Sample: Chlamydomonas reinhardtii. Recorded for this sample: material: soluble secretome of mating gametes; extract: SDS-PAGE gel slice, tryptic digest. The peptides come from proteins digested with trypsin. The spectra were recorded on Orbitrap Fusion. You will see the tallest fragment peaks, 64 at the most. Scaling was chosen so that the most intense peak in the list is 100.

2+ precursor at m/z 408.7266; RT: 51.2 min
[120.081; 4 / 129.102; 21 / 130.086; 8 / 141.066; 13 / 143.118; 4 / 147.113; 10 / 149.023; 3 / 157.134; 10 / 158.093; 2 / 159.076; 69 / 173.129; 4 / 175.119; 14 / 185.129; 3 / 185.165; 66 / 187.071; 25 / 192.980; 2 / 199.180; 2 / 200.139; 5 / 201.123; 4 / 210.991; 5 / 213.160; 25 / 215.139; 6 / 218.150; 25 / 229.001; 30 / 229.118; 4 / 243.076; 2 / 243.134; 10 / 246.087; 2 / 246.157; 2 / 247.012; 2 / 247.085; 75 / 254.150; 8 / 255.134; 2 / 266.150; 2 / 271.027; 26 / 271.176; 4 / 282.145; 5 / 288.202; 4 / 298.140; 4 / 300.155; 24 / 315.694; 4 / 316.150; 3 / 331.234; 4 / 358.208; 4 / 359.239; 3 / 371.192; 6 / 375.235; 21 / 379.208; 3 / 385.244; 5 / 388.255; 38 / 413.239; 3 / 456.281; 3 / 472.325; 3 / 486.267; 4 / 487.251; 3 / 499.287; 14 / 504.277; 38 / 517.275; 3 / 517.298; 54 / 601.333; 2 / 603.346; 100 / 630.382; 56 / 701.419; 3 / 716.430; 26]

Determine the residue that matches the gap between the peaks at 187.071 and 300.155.
It works out to 113.084, which fits leucine or isoleucine (L/I) (residue mass 113.084).

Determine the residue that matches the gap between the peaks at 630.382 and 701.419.
Gap of 71.037 observed, consistent with residue mass 71.037 for alanine (A).

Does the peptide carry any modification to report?
Nope.

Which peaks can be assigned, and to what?
147.113 y1
218.150 y2
331.234 y3
388.255 y4
517.298 y5
630.382 y6
315.694 y6^2
701.419 y7
187.071 b2
300.155 b3
129.102 y1-18
130.086 y1-17
200.139 y2-18
201.123 y2-17
499.287 y5-18
282.145 b3-18
159.076 a2
371.192 ALEG internal
413.239 LEGL internal

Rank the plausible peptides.
#1 DALEGLAK - 0.99
Another precursor seems to contribute: VLVESIR/2 at m/z 408.25, with y1 175.119, b2 213.160, y2 288.202, y3 375.235, y4 504.277, y5 603.346, y6 716.430